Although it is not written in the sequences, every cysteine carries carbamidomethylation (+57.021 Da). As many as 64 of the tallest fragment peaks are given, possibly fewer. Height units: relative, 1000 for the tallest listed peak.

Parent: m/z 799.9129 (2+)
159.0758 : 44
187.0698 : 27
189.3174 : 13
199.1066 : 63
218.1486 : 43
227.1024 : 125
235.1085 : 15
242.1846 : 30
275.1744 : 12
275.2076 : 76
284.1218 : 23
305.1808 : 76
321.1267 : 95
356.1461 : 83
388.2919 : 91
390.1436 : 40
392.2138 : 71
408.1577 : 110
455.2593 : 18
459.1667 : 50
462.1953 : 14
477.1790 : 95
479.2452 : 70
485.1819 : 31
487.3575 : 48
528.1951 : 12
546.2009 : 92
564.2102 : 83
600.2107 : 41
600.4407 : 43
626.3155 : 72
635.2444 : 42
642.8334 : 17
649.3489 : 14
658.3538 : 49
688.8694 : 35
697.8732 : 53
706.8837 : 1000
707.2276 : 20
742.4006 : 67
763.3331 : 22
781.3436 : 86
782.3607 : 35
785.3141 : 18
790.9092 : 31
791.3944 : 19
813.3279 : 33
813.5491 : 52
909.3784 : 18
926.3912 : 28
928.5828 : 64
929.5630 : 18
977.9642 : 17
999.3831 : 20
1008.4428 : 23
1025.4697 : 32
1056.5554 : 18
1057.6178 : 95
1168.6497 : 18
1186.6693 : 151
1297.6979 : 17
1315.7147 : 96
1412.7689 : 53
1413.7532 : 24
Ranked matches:
1) DAPEEEDNVLVLKK | 0.99
Modified residues: none
Calculated monoisotopic mass: 1597.8199 Da
Share of listed intensity explained: 63%
Backbone bonds with an ion: 11 of 13
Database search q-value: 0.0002
Observed mass: 1597.811 Da
Peptide ends: one end was not made by the enzyme
Fragment assignments: 706.8837 = y12++ | 1186.6693 = y10 | 227.1024 = int(PE) | 1315.7147 = y11 | 1057.6178 = y9 | 388.2919 = y3 | 356.1461 = int(PEE) | 275.2076 = y2 | 742.4006 = y13++ | 928.5828 = y8 | 199.1066 = int(PE-CO) | 1412.7689 = y12 | 697.8732 = y12-H2O++ | 813.5491 = y7 | 658.3538 = y11++ | 487.3575 = y4 | 159.0758 = a2 | 600.4407 = y5 | 600.2107 = int(PEEED) | 485.1819 = int(PEEE) | 790.9092 = precursor-H2O++ | 242.1846 = int(LK) | 187.0698 = b2 | 284.1218 = b3 | 999.3831 = b9 | 791.3944 = precursor-NH3++ | 1168.6497 = y10-H2O | 1297.6979 = y11-H2O | 649.3489 = y11-H2O++

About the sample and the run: The biological material was derived from Cricetulus griseus. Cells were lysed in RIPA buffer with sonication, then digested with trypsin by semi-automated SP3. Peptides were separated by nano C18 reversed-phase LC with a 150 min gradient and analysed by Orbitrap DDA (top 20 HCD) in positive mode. Conditions of this sample: strain: CHO-K1 (monoclonal antibody producing); material: cells; medium: SFM-II; treatment: temperature shift to 31 °C. Enzyme used for proteolysis: trypsin. The instrument was Orbitrap Eclipse, and the fragmentation method was HCD.